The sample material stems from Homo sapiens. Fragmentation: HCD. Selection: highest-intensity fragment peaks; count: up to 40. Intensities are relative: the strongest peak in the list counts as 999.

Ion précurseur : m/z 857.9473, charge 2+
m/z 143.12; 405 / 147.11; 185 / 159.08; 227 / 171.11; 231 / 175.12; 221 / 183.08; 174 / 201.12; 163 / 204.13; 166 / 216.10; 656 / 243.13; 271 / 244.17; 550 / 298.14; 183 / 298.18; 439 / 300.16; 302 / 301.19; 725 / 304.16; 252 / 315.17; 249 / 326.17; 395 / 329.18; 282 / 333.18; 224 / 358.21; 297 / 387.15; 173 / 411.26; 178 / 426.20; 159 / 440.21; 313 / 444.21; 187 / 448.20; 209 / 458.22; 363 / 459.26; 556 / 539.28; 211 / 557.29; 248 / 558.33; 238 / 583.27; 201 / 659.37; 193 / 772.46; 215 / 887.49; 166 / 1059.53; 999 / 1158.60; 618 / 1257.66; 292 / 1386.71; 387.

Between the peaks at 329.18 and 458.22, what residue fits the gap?
The gap amounts to 129.04; the matching residue is glutamine (Q) with deamidation at residue mass 129.04.

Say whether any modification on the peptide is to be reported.
Yes, the peptide carries deamidation on Q5.

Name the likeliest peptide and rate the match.
SAGIQ(+0.98)VVGDDLTVTNPK
Match probability: 0.99

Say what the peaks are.
143.12 [internal GI-CO], 147.11 [y1], 159.08 [b2], 171.11 [internal GI], 201.12 [internal TV], 216.10 [b3], 243.13 [internal IQ(+0.98)], 244.17 [y2], 300.16 [internal GIQ(+0.98)], 301.19 [a4], 315.17 [internal VTN], 329.18 [b4], 358.21 [y3], 387.15 [internal VGDD], 440.21 [b5-H2O], 458.22 [b5], 459.26 [y4], 539.28 [b6-H2O], 557.29 [b6], 558.33 [y5], 659.37 [y6], 772.46 [y7], 1059.53 [y10], 1158.60 [y11], 1257.66 [y12], 1386.71 [y13]

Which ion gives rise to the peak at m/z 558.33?
That peak, m/z 558.33, is y5: the last 5 residues (VTNPK), charge 1+.

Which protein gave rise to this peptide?
Alpha-enolase (ENO1, P06733), residues 310 to 326.